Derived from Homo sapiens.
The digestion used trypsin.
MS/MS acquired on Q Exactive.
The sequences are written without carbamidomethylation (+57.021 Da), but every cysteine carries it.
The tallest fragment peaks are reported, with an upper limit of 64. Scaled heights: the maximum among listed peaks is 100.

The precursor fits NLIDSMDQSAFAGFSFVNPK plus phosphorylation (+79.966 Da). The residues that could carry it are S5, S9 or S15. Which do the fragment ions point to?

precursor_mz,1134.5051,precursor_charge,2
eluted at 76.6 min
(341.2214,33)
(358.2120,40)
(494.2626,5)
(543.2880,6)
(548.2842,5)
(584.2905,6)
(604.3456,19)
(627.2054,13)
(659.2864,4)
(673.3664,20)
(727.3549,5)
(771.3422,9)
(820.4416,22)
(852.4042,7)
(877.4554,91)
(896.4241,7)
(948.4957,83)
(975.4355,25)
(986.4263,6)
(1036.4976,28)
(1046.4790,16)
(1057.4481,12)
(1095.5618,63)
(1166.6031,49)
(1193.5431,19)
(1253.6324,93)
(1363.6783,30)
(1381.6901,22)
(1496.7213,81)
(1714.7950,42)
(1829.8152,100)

The modification is located at S15, i.e. NLIDSMDQSAFAGFS(+79.97)FVNPK. The assignment to S15 agrees with y(8) at 975.4355, y(9) at 1046.4790 and y(10) at 1193.5431, while the assignment to S9 does not. A modification at S15 accounts for y(8) at 975.4355, y(9) at 1046.4790 and y(10) at 1193.5431, whereas one at S5 does not.

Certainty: 99%
Identified fragments:
1829.8152	y(17)-H3PO4
1253.6324	y(12)-H3PO4
877.4554	y(8)-H3PO4
948.4957	y(9)-H3PO4
1496.7213	y(14)-H3PO4
1095.5618	y(10)-H3PO4
1166.6031	y(11)-H3PO4
1714.7950	y(16)-H3PO4
358.2120	y(3)
341.2214	b(3)
975.4355	y(8)
1381.6901	y(13)-H3PO4
820.4416	y(7)-H3PO4
673.3664	y(6)-H3PO4
604.3456	y(5)
1193.5431	y(10)
1046.4790	y(9)
1057.4481	b(10)-H2O
771.3422	y(6)
986.4263	b(9)-H2O
543.2880	b(5)
548.2842	y(10)-H3PO4^2+